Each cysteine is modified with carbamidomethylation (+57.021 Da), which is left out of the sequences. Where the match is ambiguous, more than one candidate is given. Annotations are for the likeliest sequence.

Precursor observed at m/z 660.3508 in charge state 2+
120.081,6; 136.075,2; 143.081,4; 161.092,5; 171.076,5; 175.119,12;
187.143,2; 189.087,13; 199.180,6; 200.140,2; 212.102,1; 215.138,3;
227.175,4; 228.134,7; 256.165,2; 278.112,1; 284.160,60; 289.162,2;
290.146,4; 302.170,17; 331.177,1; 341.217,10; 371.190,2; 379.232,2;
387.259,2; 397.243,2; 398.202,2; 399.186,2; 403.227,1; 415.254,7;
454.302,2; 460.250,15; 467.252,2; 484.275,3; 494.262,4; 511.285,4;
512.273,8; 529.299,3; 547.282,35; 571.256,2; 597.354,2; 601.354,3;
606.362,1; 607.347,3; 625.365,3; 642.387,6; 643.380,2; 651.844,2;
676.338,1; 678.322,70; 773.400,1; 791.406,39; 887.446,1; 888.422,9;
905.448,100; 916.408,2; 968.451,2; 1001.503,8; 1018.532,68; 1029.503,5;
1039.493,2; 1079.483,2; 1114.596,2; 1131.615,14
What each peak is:
- y1 +R, 175.119
- y2 +D, 290.146
- y3 +L, 403.227
- y4 +G, 460.250
- y5 +S, 547.282
- y6 +M, 678.322
- y7 +L, 791.406
- y8 +N, 905.448
- y9 +L, 1018.532
- y10 +I, 1131.615
- b2 +ST, 189.087
- b3 +I, 302.170
- b4 +L, 415.254
- b5 +N, 529.299
- b6 +L, 642.387
- y7-H2O, 773.400
- y8-H2O, 887.446
- y8-NH3, 888.422
- y9-NH3, 1001.503
- y10-NH3, 1114.596
- b2-H2O, 171.076
- b3-H2O, 284.160
- b4-H2O, 397.243
- b5-H2O, 511.285
- b5-NH3, 512.273
- a2, 161.092
- a4, 387.259
- precursor-NH3++, 651.844
- internal TI-CO, 187.143
- internal IL-CO, 199.180
- internal LN-CO, 200.140
- internal TI, 215.138
- internal IL, 227.175
- internal LN, 228.134
- internal ILN, 341.217
- internal ILNL, 454.302
Matches:
#1 STILNLMSGLDR (confidence 99%)
Modifications: none
Monoisotopic mass: 1318.6915 Da
Intensity explained: 89%
Bond coverage: 10 of 11
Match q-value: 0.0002
Observed mass: 1318.687 Da

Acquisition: Enzymatic digestion was performed using trypsin. Setup: LTQ Orbitrap Elite, HCD.